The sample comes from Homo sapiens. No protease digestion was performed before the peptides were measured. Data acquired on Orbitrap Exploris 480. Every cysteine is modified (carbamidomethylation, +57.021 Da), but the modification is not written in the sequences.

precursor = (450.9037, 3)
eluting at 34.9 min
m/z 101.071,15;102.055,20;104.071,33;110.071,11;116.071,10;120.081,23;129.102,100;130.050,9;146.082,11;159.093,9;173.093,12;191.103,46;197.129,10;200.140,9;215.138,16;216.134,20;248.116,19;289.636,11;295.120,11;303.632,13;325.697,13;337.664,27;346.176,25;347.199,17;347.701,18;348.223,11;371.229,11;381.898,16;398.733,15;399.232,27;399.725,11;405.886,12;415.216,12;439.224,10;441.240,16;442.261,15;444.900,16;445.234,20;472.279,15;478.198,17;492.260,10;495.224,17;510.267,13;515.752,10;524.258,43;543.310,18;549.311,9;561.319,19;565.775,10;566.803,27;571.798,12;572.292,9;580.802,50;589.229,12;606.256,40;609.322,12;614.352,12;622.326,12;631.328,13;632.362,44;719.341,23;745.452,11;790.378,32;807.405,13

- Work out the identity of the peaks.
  [(191.103, "y2 +TA"), (561.319, "y5 +KEL"), (632.362, "y6 +A"), (745.452, "y7 +L"), (216.134, "b2 +SK"), (478.198, "b4 +M[+15.9949]D"), (606.256, "b5 +Q"), (303.632, "b5++"), (719.341, "b6 +L"), (790.378, "b7 +A"), (524.258, "b9++ +KE"), (580.802, "b10++ +L"), (631.328, "b11++ +T"), (173.093, "y2-H2O"), (415.216, "y4-H2O"), (543.310, "y5-H2O"), (614.352, "y6-H2O"), (589.229, "b5-NH3"), (295.120, "b5-NH3++"), (515.752, "b9-NH3++"), (571.798, "b10-H2O++"), (572.292, "b10-NH3++"), (622.326, "b11-H2O++"), (444.900, "precursor-H2O+++"), (197.129, "int(LT-H2O)"), (200.140, "int(AK)"), (215.138, "int(LT)"), (371.229, "int(KEL)"), (472.279, "int(KELT)"), (101.071, "imm Q"), (102.055, "imm E"), (445.234, "precursor-H2O+++ 13C")]

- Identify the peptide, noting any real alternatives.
  SKM[+15.9949]DQLAKELTA [0.99]

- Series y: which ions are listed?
  y2, y5, y6 and y7.